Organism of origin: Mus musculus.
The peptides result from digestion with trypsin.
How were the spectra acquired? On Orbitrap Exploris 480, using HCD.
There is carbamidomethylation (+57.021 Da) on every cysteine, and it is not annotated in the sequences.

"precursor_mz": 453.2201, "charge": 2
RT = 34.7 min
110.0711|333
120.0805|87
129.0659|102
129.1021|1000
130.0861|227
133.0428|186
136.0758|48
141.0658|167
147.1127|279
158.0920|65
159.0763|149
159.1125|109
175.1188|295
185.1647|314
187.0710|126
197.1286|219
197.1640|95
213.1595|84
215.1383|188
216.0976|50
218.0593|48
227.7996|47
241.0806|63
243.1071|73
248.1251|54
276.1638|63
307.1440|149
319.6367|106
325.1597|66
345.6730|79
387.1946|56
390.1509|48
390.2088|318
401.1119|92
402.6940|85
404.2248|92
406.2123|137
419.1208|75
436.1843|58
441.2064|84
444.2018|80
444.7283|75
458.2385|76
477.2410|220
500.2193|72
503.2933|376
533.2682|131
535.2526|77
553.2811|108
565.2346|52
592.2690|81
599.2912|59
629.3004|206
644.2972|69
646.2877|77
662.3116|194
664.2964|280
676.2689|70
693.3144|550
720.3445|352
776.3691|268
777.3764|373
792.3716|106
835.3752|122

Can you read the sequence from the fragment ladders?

The precursor ion (m/z 453.2201, charge 2+) has a neutral mass of 904.426 Da.

y ladder, starting at 19.018 for water plus a proton, read from the C-terminus:
y1 147.1127: +128.0949 = K
y2 307.1440: +160.0313 = C(+57.02)
y3 406.2123: +99.0683 = V
y4 553.2811: +147.0688 = F
What is left from the last y ion to MH+: 352.15 = a gap of unknown composition

b ions read from the N-terminal end; the starting point is a proton (1.007):
b2 159.0763: +158.0690 = a gap that may be A + S, or G + T (this step gives no order)
b3 216.0976: +57.0213 = G
b5 500.2193: +284.1217 = a gap that may be F + H (this step gives no order)
b6 599.2912: +99.0719 = V
Remaining mass between the last b ion and MH+ - H2O: 288.13 = a gap that may be C(+57.02) + K (this step gives no order)

Given the precursor mass, the b ion at 216.0976 and the y ion at 553.2811 break bonds that are 137.06 apart: H

The steps fix [gap 158.0690]GHFVCK, where a mass stands for residues that they leave open.

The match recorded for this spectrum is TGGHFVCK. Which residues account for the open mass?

TG weighs 158.069, for the gap of 158.0690.
Its calculated mass is 904.423 Da, and the precursor gives 904.426.

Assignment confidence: 99%
Peak labels: 147.1127 = y1, 307.1440 = y2, 406.2123 = y3, 553.2811 = y4, 345.6730 = y5++, 402.6940 = y7++, 159.0763 = b2, 216.0976 = b3, 500.2193 = b5, 599.2912 = b6, 129.1021 = y1-H2O, 130.0861 = y1-NH3, 141.0658 = b2-H2O, 110.0711 = immonium H, 120.0805 = immonium F, 133.0428 = immonium C(cam)